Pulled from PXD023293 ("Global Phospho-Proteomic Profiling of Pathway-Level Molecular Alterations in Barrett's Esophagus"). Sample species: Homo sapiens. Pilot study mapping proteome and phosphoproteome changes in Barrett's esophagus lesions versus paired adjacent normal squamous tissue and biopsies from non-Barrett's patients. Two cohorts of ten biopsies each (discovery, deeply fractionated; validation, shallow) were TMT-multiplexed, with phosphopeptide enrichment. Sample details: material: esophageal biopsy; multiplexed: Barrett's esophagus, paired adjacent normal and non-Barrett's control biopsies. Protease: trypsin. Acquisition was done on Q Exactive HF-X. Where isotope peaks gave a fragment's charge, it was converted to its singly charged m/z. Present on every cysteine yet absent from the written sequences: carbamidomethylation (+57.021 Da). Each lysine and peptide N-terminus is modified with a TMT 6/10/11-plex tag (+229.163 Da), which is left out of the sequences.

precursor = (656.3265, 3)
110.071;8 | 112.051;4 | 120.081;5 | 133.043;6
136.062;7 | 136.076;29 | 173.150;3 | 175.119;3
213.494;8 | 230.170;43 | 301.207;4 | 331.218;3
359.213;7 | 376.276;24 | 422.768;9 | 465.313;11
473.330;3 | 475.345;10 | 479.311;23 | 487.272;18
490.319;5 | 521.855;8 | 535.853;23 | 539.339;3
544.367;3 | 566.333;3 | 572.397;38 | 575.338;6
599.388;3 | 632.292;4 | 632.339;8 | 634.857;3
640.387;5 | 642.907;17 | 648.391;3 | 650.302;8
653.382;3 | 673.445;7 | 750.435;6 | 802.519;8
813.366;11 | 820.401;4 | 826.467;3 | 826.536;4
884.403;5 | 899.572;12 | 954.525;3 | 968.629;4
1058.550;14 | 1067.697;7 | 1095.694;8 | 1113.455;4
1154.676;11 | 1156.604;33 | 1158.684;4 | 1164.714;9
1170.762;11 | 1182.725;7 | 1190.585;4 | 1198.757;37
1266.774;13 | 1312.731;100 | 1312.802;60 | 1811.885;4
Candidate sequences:
1) M(ox)DGTYACSYTPVK: high
Chemical formula: C80[13C]8H137N17[15N]2O27S2; Monoisotopic mass: 1965.9582 Da; Cleavages seen: 7 of 12; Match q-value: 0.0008; Protein's organism: Homo sapiens; Precursor neutral mass: 1965.958 Da; Order not fixed by the main ion series: M1-T4, C7-Y9
Interpreted peaks: 230.170 (intact tag) | 572.397 (y3) | 136.076 (Y immonium) | 376.276 (y1) | 813.366 (b5) | 475.345 (y2) | 650.302 (b4) | 673.445 (y4) | 133.043 (C(cam) immonium) | 884.403 (b6) | 820.401 (b6-CH4SO) | 632.292 (b4-H2O) | 1113.455 (b8-H2O)